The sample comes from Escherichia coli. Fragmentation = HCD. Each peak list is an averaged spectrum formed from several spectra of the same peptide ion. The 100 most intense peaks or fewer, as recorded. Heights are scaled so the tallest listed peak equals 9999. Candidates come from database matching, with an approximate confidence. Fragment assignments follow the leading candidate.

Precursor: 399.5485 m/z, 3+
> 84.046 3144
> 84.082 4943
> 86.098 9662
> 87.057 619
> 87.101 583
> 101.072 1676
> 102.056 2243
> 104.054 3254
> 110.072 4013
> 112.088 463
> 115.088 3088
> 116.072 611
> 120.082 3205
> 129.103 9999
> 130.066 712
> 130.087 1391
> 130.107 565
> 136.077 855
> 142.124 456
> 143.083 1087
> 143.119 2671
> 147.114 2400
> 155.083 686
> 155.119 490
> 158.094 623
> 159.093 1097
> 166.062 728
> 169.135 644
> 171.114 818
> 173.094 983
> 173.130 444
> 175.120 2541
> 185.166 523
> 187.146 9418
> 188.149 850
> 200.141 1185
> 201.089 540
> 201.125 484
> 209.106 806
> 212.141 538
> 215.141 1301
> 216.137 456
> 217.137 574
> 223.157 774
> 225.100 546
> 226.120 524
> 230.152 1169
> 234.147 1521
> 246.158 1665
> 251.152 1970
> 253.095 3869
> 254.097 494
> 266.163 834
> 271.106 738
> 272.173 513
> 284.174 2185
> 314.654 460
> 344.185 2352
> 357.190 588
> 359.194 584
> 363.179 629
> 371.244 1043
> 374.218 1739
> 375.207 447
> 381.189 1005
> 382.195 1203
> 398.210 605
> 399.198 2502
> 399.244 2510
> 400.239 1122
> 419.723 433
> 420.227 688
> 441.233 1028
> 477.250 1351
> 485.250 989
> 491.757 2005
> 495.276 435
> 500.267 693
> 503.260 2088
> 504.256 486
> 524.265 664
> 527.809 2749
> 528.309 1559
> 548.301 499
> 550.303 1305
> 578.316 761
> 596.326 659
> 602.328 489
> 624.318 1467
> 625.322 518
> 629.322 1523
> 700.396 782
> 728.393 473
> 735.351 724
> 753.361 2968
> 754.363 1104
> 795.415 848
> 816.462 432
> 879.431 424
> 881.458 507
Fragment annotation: 129.103 [y1-18]; 86.098 [immonium L/I]; 187.146 [a2]; 84.082 [immonium K-17]; 120.082 [immonium F]; 84.046 [immonium E-18]; 753.361 [y6]; 147.114 [y1]; 102.056 [immonium E]; 491.757 [y8^2]; 234.147 [y2]; 624.318 [y5]; 130.087 [y1-17]; 477.250 [y4]; 215.141 [b2]; 754.363 [y6+i]; 159.093 [immonium W]; 441.233 [y7^2]; 188.149 [a2+i]; 735.351 [y6-18]; 420.227 [y3]; 359.194 [int. TKE]; 87.101 [immonium L/I+i]; 130.107 [y1-18+i]; 625.322 [y5+i]; 881.458 [y7]; 548.301 [y9^2]; 216.137 [y2-18]
Top candidate: TLTKEFGWSK, probability 99%
PTMs: none; Molecular formula: C56H85N13O16; Intensity explained: 45%